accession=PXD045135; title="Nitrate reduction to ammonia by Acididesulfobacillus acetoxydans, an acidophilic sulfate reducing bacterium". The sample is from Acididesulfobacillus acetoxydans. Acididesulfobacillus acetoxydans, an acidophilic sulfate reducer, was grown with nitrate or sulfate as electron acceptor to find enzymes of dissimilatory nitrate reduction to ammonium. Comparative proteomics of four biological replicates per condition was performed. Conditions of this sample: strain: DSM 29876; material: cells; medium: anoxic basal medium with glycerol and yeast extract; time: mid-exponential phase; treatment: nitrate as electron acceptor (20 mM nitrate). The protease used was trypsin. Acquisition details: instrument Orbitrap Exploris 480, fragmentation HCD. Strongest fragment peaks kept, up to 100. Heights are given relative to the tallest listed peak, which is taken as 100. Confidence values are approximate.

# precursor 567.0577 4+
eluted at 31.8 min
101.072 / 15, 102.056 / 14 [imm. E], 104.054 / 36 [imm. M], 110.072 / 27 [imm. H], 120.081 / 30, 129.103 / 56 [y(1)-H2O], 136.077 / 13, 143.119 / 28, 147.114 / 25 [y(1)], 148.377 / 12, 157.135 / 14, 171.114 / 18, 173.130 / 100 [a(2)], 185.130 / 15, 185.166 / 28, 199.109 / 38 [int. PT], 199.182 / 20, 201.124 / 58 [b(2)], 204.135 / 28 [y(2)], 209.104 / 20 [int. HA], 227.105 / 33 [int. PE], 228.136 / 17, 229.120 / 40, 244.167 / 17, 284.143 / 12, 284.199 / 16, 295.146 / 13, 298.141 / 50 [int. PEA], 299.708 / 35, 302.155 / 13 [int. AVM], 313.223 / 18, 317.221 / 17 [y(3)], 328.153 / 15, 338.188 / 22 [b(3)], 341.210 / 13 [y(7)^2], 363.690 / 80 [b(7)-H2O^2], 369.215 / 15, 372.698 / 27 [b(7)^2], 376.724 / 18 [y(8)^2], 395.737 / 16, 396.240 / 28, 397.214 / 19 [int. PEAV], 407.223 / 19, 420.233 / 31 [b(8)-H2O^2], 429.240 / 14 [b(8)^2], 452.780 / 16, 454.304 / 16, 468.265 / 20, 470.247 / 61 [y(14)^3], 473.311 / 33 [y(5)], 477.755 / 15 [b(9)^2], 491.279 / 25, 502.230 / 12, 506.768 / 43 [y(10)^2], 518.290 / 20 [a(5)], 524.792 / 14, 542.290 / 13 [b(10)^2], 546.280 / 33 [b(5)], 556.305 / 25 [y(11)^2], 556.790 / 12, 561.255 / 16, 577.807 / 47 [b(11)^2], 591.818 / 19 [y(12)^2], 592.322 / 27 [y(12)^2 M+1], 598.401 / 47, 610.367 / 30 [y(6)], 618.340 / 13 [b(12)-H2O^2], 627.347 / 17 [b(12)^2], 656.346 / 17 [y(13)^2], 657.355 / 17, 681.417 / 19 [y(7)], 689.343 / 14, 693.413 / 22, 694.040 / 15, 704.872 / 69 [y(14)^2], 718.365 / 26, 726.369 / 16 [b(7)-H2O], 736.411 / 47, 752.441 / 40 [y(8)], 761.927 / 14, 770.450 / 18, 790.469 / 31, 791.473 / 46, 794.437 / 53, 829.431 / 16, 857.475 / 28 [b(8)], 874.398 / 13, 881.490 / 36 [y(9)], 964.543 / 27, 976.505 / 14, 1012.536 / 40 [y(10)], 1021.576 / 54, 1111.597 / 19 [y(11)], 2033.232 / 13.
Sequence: TVHAHPTLPEAVMEAAHGVLGK, probability 99%
Share of listed intensity explained: 57%
Cleavages seen: 17 of 21
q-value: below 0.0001
Protein's organism: Acididesulfobacillus acetoxydans
Precursor neutral mass: 2264.202 Da
Order not fixed by the main ion series: T1-V2, A4-H5, P6-T7, G18-V19
Probably co-isolated: LGGILEIYEK (2+, m/z 567.83): b(2) 171.114, b(3) 228.136, b(5) 454.304, y(6) 794.437, y(8) 964.543